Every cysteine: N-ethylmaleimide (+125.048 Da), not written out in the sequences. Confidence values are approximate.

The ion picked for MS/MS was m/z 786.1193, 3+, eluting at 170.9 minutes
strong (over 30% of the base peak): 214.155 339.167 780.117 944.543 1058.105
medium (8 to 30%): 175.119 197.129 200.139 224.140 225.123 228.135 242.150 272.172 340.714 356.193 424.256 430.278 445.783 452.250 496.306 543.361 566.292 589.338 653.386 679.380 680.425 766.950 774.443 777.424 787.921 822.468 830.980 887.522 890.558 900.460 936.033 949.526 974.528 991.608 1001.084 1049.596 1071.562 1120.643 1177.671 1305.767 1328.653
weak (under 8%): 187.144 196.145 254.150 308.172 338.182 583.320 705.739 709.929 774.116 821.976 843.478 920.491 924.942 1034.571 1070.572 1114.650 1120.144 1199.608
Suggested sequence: QLNINIQNIKGETPLHIAIAR
Confidence in the match: 99%
Precursor mass error: -1.1 ppm | Backbone bonds with an ion: 17 of 20 | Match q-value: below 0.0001 | Observed mass: 2355.336 Da
Peaks accounted for: y(1) = 175.119, internal LN-CO = 200.139, a(2) = 214.155, b(2)-H2O = 224.140, b(2)-NH3 = 225.123, internal LN = 228.135, b(2) = 242.150, b(3)-H2O = 338.182, b(3)-NH3 = 339.167, y(6)^2+ = 340.714, b(3) = 356.193, y(4) = 430.278, y(8)^2+ = 445.783, b(4)-NH3 = 452.250, y(9)^2+ = 496.306, y(5) = 543.361, b(5)-NH3 = 566.292, b(5) = 583.320, y(11)^2+ = 589.338, y(12)^2+ = 653.386, b(6)-NH3 = 679.380, y(6) = 680.425, y(19)^3+ = 705.739, y(13)^2+ = 709.929, y(14)^2+ = 766.950, precursor-H2O^3+ = 780.117, y(15)-H2O^2+ = 821.976, y(15)-NH3^2+ = 822.468, y(15)^2+ = 830.980, y(16)^2+ = 887.522, y(8) = 890.558, b(8)-H2O = 920.491, y(17)-NH3^2+ = 936.033, y(17)^2+ = 944.543, y(9) = 991.608, y(18)^2+ = 1001.084, b(9)-NH3 = 1034.571, y(19)-NH3^2+ = 1049.596, y(19)^2+ = 1058.105, y(20)^2+ = 1114.650, y(10) = 1120.643, y(11) = 1177.671, y(12) = 1305.767

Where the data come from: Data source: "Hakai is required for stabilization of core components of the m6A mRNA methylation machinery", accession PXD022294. The material is from Drosophila melanogaster. Conditions of this sample: strain: S2R+; material: cells; genotype: control knockdown (lacZ dsRNA). Enzyme used for proteolysis: trypsin. Peptides were fragmented with HCD and the spectra were recorded on Q Exactive Plus.